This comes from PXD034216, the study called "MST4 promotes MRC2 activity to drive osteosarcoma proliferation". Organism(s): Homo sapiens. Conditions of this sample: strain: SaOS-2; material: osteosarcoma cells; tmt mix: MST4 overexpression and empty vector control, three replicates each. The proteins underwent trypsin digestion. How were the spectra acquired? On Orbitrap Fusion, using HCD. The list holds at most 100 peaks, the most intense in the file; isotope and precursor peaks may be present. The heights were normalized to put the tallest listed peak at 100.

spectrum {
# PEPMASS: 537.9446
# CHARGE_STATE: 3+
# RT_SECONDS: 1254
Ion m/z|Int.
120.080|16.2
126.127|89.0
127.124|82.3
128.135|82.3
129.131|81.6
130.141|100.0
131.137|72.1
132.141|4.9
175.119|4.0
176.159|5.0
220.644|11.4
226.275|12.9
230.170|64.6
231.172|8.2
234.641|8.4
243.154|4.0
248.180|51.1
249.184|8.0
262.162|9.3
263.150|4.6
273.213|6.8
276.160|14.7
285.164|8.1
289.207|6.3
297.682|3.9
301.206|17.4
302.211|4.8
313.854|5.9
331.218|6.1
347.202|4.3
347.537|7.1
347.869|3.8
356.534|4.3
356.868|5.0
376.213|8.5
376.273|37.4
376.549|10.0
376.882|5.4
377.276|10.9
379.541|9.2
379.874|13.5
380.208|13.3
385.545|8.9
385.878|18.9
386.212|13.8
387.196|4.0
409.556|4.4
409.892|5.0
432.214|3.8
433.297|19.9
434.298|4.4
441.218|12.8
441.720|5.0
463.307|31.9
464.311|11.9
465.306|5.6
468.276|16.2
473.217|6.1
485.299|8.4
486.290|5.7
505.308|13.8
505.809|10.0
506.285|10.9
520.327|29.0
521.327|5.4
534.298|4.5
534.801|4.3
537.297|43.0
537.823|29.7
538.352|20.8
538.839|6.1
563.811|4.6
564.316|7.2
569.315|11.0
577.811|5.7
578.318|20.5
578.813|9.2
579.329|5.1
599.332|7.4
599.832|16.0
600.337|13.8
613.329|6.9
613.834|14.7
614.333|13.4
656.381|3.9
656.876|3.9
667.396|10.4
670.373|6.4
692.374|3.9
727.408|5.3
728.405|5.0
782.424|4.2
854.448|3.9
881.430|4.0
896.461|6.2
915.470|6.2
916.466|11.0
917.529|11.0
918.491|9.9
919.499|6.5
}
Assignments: y1 +K(tmt) at 376.273; y2 +G at 433.297; y3 +S at 520.327; y4 +F at 667.396; y5 +D at 782.424; y7 +GG at 896.461; b1 +(tmt)-T at 331.218; b2 +H at 468.276; b2++ at 234.641; b3 +T at 569.315; b3++ at 285.164; b5++ +M(ox)G at 387.196; b7++ +GD at 473.217; b3-H2O++ at 276.160; b7-CH4SO at 881.430; F immonium at 120.080; whole tag at 230.170; reporter at 126.127; reporter at 127.124; reporter at 128.135; reporter at 129.131; reporter at 130.141; reporter at 131.137; reporter isotope at 132.141; whole tag isotope at 231.172; y1 isotope at 377.276; y2 isotope at 434.298; y3 isotope at 521.327
Best candidate: (tmt)-THTM(ox)GGDFSGK(tmt)
Certainty: confident, 99%
Alternatives: none
Chemical formula: C63[13C]8H112N16[15N]2O22S
Calculated monoisotopic mass: 1610.8128 Da
Precursor error: -0.5 ppm
Bond coverage: 10 of 10
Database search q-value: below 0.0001
From protein: Kinesin-like protein KIF2A (KIF2A, O00139)
Location: 320-330
Order not shown by the fragments: none